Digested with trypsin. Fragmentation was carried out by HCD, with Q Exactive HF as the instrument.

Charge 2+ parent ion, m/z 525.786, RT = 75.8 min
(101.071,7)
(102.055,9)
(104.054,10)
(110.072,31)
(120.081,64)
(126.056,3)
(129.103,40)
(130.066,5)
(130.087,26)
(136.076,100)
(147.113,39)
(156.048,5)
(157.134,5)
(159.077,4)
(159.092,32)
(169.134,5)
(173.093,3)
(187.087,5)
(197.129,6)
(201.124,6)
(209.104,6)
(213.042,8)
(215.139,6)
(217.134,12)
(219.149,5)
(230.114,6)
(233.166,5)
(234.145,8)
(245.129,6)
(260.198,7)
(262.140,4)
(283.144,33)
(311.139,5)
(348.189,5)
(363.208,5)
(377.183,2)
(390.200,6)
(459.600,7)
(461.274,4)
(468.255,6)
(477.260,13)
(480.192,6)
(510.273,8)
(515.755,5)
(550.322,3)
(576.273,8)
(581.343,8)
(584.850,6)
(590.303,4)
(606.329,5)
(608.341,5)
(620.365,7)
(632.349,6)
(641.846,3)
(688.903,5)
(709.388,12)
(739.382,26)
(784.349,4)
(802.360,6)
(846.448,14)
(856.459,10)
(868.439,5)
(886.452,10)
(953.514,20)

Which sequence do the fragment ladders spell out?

Neutral precursor mass: 1049.557 Da, from m/z 525.786 at charge 2+.

In the y series, reading runs from the C-terminus and begins at water plus a proton (19.018):
y1 147.113: +128.095 = K
y2 234.145: +87.032 = S
y3 348.189: +114.044 = N
y4 461.274: +113.085 = L/I
y5 608.341: +147.067 = F
y6 709.388: +101.047 = T
y7 856.459: +147.071 = F
y8 953.514: +97.055 = P
Interval from the last y ion to the full peptide (MH+): 97.05 = P

PPFTFLNSK matches; calculated mass 1049.555 Da. The steps do not tell L from I, so the letters chosen there are not shown by the ladders.

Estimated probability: 99%
Annotated peaks: {"120.081": "imm. F", "129.103": "y1-H2O", "147.113": "y1", "130.087": "y1-NH3", "953.514": "y8", "477.260": "y8++", "709.388": "y6", "886.452": "b8-H2O", "856.459": "y7", "234.145": "y2", "468.255": "y8-H2O++", "606.329": "int(PFTFL)", "348.189": "y3", "608.341": "y5", "590.303": "b5", "461.274": "y4"}